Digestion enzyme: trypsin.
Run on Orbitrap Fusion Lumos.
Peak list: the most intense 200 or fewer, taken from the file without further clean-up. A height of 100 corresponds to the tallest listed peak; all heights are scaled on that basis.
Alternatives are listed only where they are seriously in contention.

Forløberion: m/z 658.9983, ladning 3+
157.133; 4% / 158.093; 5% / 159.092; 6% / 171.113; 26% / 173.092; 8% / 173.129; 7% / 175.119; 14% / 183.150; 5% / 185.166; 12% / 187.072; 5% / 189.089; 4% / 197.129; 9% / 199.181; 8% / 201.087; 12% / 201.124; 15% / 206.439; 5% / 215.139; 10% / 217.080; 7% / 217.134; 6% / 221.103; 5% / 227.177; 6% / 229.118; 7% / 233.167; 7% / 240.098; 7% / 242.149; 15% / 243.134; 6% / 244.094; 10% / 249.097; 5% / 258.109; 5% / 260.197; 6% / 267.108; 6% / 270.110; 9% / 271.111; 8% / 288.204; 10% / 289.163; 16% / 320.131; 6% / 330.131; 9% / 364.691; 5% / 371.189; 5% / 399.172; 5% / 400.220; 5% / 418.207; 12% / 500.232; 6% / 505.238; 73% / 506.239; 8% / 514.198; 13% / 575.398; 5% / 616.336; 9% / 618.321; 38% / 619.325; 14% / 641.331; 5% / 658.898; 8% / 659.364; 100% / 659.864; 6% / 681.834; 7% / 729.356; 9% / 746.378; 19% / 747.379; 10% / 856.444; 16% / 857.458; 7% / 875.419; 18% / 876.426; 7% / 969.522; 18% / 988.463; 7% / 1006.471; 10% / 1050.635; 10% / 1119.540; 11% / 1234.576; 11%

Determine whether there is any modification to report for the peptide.
No modification to report.

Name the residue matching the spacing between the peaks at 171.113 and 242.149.
Gap 71.036: alanine (A), residue mass 71.037.

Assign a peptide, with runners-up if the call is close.
GLAEEIKDLMEQISEGGR
Match confidence: confident

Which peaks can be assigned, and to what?
y1-NH3+ = 158.093, b2+ = 171.113, int(AE-CO) = 173.092, int(IS-CO) = 173.129, y1+ = 175.119, int(EG) = 187.072, int(SE-CO) = 189.089, int(AE) = 201.087, int(IS) = 201.124, int(EI-CO) = 215.139, int(SE) = 217.080, int(DL) = 229.118, int(EQ-H2O) = 240.098, b3+ = 242.149, int(EI) = 243.134, int(EGG) = 244.094, int(EQ) = 258.109, y3+ = 289.163, int(AEE) = 330.131, y7-H2O++ = 364.691, b4+ = 371.189, y4+ = 418.207, b5+ = 500.232, y5+ = 505.238, y5+ M+1 = 506.239, y6+ = 618.321, y6+ M+1 = 619.325, y12++ = 681.834, y7-NH3+ = 729.356, y7+ = 746.378, y7+ M+1 = 747.379, b8+ = 856.444, y8+ = 875.419, y8+ M+1 = 876.426, b9+ = 969.522, y9-H2O+ = 988.463, y9+ = 1006.471, y10+ = 1119.540, y11+ = 1234.576

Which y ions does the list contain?
y1, y3, y4, y5, y6, y7, y8, y9, y10, y11 and y12.

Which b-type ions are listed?
b2, b3, b4, b5, b8 and b9.

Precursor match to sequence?
The deviation from the calculated m/z of 658.9982 is +0.1 ppm.